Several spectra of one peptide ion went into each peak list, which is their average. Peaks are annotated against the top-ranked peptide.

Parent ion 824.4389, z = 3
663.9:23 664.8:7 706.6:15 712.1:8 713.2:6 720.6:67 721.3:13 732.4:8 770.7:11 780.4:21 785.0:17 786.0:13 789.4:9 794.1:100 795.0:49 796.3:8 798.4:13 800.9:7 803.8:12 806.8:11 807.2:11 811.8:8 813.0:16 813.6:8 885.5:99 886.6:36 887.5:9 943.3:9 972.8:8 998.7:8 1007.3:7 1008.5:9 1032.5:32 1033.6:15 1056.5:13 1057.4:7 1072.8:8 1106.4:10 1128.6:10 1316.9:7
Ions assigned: 663.9 is b11²⁺, 720.6 is b12²⁺, 732.4 is y13²⁺, 785.0 is b13-H2O²⁺, 794.1 is b13²⁺, 800.9 is y14²⁺, 885.5 is y8, 886.6 is y8 iso1, 943.3 is y16²⁺, 972.8 is b16²⁺, 1007.3 is y17²⁺, 1008.5 is b8, 1032.5 is y9, 1033.6 is y9 iso1, 1056.5 is y18²⁺, 1106.4 is y19²⁺, 1316.9 is y12
Best candidate: YPVVQHFHFGNLFPFNPLVAK [99%]
Theoretical neutral mass: 2470.2950 Da
Cleavages seen: 11 of 20
Species: Schizosaccharomyces pombe
Stretches of unproven order: Y1-P2, H6-F7, G10-N11, P14-N16, P17-K21

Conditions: The sample comes from Schizosaccharomyces pombe. Fragmented using CID. MS2 resolution: low (0.5 m/z tolerance).